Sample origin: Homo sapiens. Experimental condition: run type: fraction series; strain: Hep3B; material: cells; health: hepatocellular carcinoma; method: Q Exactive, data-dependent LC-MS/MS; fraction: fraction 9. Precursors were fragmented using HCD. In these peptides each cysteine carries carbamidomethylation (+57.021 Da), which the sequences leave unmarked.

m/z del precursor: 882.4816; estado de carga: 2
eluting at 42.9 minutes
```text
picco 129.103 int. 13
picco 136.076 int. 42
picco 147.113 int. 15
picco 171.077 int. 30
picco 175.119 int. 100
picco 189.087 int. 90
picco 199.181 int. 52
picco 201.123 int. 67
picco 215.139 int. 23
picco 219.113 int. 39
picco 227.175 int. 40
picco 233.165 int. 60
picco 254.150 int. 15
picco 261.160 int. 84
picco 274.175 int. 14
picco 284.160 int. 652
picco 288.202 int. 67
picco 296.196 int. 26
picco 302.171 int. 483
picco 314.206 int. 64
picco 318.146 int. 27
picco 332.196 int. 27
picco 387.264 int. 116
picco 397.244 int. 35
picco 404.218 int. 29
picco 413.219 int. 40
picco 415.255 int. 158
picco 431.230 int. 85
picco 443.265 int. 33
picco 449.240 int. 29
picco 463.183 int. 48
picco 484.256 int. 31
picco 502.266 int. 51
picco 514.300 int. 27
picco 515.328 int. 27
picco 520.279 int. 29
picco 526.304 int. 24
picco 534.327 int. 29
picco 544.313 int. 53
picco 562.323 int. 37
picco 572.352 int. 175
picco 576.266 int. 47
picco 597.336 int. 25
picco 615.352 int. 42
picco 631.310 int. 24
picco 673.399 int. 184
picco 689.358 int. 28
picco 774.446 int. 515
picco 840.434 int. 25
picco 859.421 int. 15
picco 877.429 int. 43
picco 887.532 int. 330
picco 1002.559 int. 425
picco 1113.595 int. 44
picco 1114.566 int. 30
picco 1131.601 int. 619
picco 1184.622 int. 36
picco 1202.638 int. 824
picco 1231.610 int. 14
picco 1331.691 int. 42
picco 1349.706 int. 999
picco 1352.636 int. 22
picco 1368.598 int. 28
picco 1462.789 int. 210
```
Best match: TSIIFAEDITTGQVLR 99%
Monoisotopic mass: 1762.9465 Da
Intensity explained: 90%
From protein: Nuclear pore membrane glycoprotein 210 (NUP210, Q8TEM1)
Protein positions: 93-108
Organism: Homo sapiens
Precursor neutral mass: 1762.949 Da
Ion assignments: 171.077 -> b2-H2O, 175.119 -> y1, 189.087 -> b2, 199.181 -> int. II-CO, 201.123 -> int. SI, 215.139 -> int. IT, 219.113 -> int. FA, 227.175 -> int. II, 233.165 -> int. IF-CO, 261.160 -> int. IF, 274.175 -> a3, 284.160 -> b3-H2O, 288.202 -> y2, 296.196 -> int. SII-H2O, 302.171 -> b3, 314.206 -> int. SII, 332.196 -> int. IFA, 397.244 -> b4-H2O, 415.255 -> b4, 463.183 -> int. FAED, 515.328 -> y4, 534.327 -> a5, 544.313 -> b5-H2O, 562.323 -> b5, 572.352 -> y5, 615.352 -> b6-H2O, 673.399 -> y6, 774.446 -> y7, 859.421 -> b8-H2O, 877.429 -> b8, 887.532 -> y8, 1002.559 -> y9, 1113.595 -> y10-H2O, 1114.566 -> y10-NH3, 1131.601 -> y10, 1184.622 -> y11-H2O, 1202.638 -> y11, 1231.610 -> b12-H2O, 1331.691 -> y12-H2O, 1349.706 -> y12, 1462.789 -> y13